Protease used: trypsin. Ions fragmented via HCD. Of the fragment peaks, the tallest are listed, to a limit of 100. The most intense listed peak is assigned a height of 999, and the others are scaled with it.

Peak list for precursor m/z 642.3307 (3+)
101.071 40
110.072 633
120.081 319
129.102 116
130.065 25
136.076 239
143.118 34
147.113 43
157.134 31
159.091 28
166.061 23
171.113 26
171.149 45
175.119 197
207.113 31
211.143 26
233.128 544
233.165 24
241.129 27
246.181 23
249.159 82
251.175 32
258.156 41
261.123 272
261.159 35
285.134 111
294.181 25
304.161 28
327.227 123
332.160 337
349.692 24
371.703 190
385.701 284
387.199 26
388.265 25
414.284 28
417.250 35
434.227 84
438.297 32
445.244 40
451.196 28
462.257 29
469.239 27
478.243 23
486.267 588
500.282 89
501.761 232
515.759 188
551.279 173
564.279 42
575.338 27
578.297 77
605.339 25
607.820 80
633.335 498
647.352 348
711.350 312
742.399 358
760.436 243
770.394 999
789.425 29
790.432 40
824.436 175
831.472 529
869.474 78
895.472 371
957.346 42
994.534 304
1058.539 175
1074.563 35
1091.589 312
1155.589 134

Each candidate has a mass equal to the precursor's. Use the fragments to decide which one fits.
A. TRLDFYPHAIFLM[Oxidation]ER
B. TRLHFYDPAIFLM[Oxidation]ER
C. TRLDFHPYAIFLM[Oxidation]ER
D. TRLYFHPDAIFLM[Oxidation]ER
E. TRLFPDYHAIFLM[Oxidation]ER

C.

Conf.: almost certain, 99%
Peak assignments: 110.07 (imm. H), 120.08 (imm. F), 136.08 (imm. Y), 175.12 (y1), 233.13 (PY-CO internal), 233.17 (IF-CO internal), 241.13 (b2-NH3), 258.16 (b2), 261.12 (PY internal), 261.16 (IF internal), 285.13 (FH internal), 304.16 (y2), 332.16 (PYA internal), 385.70 (b6++), 387.20 (y3-CH4SO), 434.23 (b7++), 445.24 (PYAI internal), 451.20 (y3), 469.24 (b4-NH3), 486.27 (b4), 500.28 (y4-CH4SO), 515.76 (b8++), 551.28 (b9++), 564.28 (y4), 578.30 (y9++), 605.34 (a5), 607.82 (b10++), 633.34 (b5), 647.35 (y5-CH4SO), 711.35 (y5), 742.40 (a6), 760.44 (y6-CH4SO), 770.39 (b6), 824.44 (y6), 831.47 (y7-CH4SO), 895.47 (y7), 994.53 (y8-CH4SO), 1058.54 (y8), 1091.59 (y9-CH4SO), 1155.59 (y9)